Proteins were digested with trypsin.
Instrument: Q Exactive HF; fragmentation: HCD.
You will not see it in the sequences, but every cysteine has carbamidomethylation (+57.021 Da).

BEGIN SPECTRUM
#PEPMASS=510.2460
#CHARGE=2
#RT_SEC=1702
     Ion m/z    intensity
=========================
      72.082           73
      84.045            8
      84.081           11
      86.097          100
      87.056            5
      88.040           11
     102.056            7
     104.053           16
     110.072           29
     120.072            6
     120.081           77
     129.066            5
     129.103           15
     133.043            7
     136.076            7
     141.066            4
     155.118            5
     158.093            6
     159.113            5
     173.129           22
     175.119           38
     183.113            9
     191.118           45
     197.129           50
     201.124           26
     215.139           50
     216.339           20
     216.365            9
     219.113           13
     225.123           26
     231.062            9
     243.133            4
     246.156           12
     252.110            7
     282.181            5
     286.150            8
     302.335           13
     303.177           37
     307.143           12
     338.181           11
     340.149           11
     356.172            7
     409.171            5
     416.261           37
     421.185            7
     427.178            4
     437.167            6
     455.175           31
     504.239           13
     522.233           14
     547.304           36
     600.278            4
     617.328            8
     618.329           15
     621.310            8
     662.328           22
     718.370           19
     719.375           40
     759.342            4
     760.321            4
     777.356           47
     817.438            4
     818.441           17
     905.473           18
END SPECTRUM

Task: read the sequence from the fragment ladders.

Precursor neutral mass is 1018.477 Da (m/z 510.2460, charge state 2+).

y ladder, starting at 19.018 for water plus a proton, read from the C-terminus:
y1 175.119: +156.101 = R
y2 303.177: +128.058 = Q
y3 416.261: +113.084 = L/I
y4 547.304: +131.043 = M
y5 662.328: +115.024 = D
y6 777.356: +115.028 = D
From the end of the y ladder to the whole peptide (MH+): 242.13 = tentatively E + L/I, or K + N, order unknown

What the steps support is (242.13 Da)DDMLQR; they leave the rest open. L = Leu or Ile.

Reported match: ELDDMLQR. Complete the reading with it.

242.13 Da is EL, whose residues add up to 242.127.
Whole peptide: calculated 1018.475 Da, measured 1018.477.

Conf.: very strong, 99%
Annotated peaks: [(175.12, "y1"), (303.18, "y2"), (416.26, "y3"), (547.30, "y4"), (662.33, "y5"), (777.36, "y6"), (243.13, "b2"), (158.09, "y1-17"), (286.15, "y2-17"), (759.34, "y6-18"), (760.32, "y6-17"), (225.12, "b2-18"), (340.15, "b3-18"), (455.18, "b4-18"), (102.06, "a1"), (215.14, "a2"), (231.06, "DD internal"), (84.05, "immonium E-18"), (86.10, "immonium L/I"), (88.04, "immonium D"), (104.05, "immonium M")]
Further peaks fit a co-eluting peptide: LSVTLEEAR, charge 2, m/z 509.28; its peaks: b2 201.12, y2 246.16, y4 504.24, y5 617.33, y6 718.37, y7 817.44